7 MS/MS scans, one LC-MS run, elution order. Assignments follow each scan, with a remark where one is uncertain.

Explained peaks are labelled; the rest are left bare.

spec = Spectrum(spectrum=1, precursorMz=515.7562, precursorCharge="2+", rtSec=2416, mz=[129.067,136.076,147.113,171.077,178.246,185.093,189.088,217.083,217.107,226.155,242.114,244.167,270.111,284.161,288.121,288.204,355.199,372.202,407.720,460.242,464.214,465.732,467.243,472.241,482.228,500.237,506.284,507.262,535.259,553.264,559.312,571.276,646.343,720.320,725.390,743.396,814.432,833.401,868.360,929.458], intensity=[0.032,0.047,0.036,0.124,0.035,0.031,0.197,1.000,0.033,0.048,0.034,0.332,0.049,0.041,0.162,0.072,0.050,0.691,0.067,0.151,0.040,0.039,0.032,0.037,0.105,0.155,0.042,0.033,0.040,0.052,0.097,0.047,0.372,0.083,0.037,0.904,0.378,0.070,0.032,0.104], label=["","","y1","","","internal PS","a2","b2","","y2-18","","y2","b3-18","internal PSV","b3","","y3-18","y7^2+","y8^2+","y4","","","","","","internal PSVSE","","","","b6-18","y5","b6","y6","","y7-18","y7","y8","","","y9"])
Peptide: TDAPSVSEPK
Confidence: 99%
Runners-up: none
PTMs: none; Precursor error: -0.0 ppm

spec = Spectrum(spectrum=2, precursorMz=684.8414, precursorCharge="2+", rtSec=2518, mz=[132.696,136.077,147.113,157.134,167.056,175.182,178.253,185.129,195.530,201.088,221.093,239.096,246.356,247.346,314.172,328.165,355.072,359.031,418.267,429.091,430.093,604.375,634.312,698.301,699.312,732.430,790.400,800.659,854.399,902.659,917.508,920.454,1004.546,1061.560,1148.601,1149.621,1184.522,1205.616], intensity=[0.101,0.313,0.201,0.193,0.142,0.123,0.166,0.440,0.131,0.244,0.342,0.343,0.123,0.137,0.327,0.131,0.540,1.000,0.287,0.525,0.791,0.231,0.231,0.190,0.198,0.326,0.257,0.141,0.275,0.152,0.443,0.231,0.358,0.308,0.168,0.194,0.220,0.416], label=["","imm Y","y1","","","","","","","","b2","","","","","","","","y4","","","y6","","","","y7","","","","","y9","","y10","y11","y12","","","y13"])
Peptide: YGSGSGQQSVTAVK
Confidence: 99%
Runners-up: none
PTMs: none; Precursor error: +0.1 ppm

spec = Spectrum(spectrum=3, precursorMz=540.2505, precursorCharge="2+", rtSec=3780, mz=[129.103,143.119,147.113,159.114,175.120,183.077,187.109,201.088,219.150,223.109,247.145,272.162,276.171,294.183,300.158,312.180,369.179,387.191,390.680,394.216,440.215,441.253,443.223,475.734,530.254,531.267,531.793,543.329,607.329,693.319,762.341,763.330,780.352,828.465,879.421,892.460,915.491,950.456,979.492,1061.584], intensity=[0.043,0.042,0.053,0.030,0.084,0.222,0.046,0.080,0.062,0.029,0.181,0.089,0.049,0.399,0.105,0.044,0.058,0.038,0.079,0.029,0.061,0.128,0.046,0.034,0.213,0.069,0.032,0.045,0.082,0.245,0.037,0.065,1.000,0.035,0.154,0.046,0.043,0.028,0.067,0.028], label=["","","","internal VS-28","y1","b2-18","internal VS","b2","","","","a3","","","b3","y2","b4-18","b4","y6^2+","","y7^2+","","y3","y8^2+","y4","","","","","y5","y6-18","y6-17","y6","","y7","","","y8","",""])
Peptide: (ac)-SAVSYSMHR
Confidence: 99%
Runners-up: none
PTMs: acetylation on the N-terminus; Precursor error: -0.1 ppm

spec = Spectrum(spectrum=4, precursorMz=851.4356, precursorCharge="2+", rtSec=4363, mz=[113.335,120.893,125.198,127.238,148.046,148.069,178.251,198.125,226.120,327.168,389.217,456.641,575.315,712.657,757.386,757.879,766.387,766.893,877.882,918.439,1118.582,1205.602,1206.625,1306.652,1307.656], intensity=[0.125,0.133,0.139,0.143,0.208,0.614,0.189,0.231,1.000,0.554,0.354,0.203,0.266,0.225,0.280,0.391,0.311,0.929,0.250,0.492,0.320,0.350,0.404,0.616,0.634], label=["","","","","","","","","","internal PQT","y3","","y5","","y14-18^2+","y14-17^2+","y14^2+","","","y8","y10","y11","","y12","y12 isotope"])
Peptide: VAPQTSSIDVESVNQK
Confidence: 90%
Runners-up: none
PTMs: none; Precursor error: -0.8 ppm

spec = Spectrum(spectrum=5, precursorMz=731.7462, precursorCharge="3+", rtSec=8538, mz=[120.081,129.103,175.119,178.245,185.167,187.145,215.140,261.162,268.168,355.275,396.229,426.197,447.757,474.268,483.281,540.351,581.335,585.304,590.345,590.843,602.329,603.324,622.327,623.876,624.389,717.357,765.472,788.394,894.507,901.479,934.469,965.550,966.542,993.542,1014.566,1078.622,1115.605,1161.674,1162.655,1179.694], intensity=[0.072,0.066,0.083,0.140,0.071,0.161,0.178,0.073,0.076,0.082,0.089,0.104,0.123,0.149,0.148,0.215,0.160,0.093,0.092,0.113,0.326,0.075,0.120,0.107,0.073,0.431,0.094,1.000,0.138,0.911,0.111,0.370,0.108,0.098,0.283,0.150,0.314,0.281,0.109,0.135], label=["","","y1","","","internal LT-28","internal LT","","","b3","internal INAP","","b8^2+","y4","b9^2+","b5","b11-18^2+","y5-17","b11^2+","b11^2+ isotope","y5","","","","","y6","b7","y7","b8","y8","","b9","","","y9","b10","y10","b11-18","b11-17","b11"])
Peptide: KLINAPQEALTILADQGLER
Confidence: 99%
Runners-up: none
PTMs: none; Precursor error: +0.1 ppm

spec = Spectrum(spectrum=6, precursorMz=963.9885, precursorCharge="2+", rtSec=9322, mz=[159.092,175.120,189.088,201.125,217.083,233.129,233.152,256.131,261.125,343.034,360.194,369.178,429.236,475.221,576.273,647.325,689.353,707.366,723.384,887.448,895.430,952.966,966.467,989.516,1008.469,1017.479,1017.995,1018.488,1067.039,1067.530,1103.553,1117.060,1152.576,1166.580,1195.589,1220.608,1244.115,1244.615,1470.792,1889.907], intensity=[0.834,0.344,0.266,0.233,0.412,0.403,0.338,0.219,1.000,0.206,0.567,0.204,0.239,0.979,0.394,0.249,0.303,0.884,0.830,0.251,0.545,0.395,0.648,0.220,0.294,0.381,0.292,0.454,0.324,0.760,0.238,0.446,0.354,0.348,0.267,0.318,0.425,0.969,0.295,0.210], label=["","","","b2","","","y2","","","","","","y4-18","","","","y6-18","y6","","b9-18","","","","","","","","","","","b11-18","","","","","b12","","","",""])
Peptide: LSLASYGNVSEVPYVDTL
Confidence: 60%
Runners-up: none of these [40%]

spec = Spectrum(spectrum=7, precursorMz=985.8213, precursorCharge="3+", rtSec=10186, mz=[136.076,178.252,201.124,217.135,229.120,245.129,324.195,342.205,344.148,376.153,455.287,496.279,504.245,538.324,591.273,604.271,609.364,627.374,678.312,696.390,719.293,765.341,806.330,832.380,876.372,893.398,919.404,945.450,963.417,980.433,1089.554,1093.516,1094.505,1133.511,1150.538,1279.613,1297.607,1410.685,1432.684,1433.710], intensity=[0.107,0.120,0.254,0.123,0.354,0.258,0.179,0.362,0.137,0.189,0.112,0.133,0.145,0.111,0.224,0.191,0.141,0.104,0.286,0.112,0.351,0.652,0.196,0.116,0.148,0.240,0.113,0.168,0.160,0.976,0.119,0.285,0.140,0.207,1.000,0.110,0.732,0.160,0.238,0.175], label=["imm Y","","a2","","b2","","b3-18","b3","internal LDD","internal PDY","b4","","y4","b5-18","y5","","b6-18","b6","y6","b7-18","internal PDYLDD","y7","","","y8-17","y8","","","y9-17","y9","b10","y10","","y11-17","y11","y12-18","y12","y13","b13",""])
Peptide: EVLLTASPDYLDDLLFGISQSSSNNEK
Confidence: 99%
Runners-up: none
PTMs: none; Precursor error: +0.8 ppm

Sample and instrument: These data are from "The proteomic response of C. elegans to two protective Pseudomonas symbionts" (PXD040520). In terms of species, the sample is from Caenorhabditis elegans. The study asks how two protective Pseudomonas isolates from the natural C. elegans microbiota change the host proteome. Wild-type worms were raised on peptone-free medium plates with lawns of P. lurida MYb11, P. fluorescens MYb115 or the control E. coli OP50, and were harvested as young adults, with four biological replicates per diet. The sample: material: whole body; genotype: wild type; treatment: Pseudomonas lurida MYb11; time: 12 h post L4 (young adult); medium: peptone-free medium plates. Peptides were produced with trypsin as the protease. Fragmentation was carried out by HCD, with Orbitrap Fusion Lumos as the instrument.